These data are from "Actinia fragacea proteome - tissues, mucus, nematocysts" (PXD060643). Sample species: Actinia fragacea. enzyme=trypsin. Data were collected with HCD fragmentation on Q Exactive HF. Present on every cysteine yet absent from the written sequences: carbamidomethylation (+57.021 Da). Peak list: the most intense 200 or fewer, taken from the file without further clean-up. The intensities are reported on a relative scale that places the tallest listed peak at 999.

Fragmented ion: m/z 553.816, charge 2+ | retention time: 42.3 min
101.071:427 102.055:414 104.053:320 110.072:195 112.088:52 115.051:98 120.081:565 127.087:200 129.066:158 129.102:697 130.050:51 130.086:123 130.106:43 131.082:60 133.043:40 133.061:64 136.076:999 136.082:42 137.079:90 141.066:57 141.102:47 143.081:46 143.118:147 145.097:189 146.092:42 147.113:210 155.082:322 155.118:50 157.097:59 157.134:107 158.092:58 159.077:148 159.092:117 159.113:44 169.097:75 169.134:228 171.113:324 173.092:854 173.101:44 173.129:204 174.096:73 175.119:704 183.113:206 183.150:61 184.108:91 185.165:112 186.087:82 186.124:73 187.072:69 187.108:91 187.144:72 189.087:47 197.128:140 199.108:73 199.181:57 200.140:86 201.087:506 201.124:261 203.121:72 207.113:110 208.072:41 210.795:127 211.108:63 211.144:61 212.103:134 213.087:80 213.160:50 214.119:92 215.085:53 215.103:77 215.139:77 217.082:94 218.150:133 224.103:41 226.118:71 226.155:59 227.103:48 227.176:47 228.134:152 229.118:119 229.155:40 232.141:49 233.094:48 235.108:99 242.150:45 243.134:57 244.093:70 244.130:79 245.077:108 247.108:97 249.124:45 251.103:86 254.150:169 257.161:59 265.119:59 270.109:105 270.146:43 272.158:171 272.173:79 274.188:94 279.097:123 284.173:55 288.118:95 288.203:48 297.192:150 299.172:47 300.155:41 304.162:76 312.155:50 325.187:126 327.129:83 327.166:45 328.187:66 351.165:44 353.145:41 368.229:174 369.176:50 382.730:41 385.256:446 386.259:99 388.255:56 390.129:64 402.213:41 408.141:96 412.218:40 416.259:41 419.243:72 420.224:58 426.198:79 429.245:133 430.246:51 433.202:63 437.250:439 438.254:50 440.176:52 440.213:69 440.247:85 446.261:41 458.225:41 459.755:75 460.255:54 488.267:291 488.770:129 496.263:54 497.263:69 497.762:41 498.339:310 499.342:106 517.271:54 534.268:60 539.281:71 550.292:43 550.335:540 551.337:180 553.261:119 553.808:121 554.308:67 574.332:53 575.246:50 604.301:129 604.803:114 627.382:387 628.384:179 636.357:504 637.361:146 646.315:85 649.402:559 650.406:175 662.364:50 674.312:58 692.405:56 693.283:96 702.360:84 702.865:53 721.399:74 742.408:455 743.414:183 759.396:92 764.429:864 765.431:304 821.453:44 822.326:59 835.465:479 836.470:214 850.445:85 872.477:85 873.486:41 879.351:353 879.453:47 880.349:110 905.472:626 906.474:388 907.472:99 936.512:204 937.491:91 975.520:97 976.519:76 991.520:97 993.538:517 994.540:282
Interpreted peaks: 112.09 imm(R-NH3), 136.08 imm(Y), 137.08 imm(Y) isotope, 143.12 a_2, 158.09 y_1-NH3, 171.11 b_2, 175.12 y_1, 254.15 b_3-H2O, 257.16 y_2-NH3, 270.11 internal-TAD-H2O, 272.16 b_3, 274.19 y_2, 288.12 internal-TAD, 325.19 b_4-H2O, 328.19 internal-DVI, 419.24 y_3-H2O, 420.22 y_3-NH3, 437.25 y_3, 438.25 y_3 isotope, 440.21 b_5-H2O, 458.23 b_5, 459.76 y_8-H2O++, 460.26 y_8-H2O++ isotope, 488.27 y_9-H2O++, 488.77 y_9-H2O++ isotope, 539.28 b_6-H2O, 550.34 y_4, 551.34 y_4 isotope, 649.40 y_5, 650.41 y_5 isotope, 764.43 y_6, 765.43 y_6 isotope, 835.47 y_7, 836.47 y_7 isotope, 936.51 y_8, 975.52 y_9-H2O, 976.52 y_9-H2O isotope, 993.54 y_9, 994.54 y_9 isotope
Matches:
1. LGTADVIYVR - firm, 99%
PTMs: none | Chemical formula: C50H83N13O15 | Monoisotopic mass: 1105.6132 Da | Cleavages seen: 9 of 9 | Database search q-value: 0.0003 | Measured neutral mass: 1105.617 Da | Residues the ladder does not order: none